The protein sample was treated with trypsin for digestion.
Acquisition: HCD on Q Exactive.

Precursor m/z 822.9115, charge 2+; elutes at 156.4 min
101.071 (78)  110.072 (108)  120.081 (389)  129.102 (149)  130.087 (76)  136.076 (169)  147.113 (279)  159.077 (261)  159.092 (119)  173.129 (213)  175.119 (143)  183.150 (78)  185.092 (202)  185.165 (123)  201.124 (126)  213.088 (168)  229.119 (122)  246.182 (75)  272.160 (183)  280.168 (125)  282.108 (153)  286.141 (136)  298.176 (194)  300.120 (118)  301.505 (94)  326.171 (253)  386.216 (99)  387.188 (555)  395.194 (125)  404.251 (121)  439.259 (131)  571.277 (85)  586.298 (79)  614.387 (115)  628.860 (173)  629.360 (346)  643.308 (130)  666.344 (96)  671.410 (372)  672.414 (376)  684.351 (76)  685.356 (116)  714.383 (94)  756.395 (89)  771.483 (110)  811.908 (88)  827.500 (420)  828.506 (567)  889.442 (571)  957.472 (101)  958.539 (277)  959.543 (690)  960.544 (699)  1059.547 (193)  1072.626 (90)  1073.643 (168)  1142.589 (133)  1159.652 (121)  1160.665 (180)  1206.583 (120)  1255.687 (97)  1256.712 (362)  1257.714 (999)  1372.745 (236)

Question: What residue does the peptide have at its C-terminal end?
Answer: Lysine (K).

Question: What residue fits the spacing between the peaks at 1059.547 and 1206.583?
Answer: Gap 147.036: methionine (M) with oxidation, residue mass 147.035.

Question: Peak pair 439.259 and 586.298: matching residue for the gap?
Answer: Spacing 147.039 -> methionine (M) with oxidation, residue mass 147.035.

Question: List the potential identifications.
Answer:
- DPLLM(ox)GIPASENPFK	good, 90%

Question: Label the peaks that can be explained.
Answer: imm F 120.081; y1-H2O 129.102; y1-NH3 130.087; y1 147.113; a2 185.092; b2 213.088; a3 298.176; b3 326.171; b4 439.259; b5 586.298; b6 643.308; b7 756.395; y8 889.442; y10 1059.547; y11-CH4SO 1142.589; y11 1206.583

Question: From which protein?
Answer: Guanine nucleotide-binding protein G(I)/G(S)/G(O) subunit gamma-12a isoform X1 (gng12a, A0AC58GMV8, Danio rerio), residues 54 to 68 (not unique: other genes encoding it, 2).

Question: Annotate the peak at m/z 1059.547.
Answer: The peak at m/z 1059.547 is assigned to y10, which represents the last 10 residues (GIPASENPFK), charge 1+.

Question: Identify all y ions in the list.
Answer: y1, y8, y10 and y11.

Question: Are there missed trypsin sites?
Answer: No missed cleavages.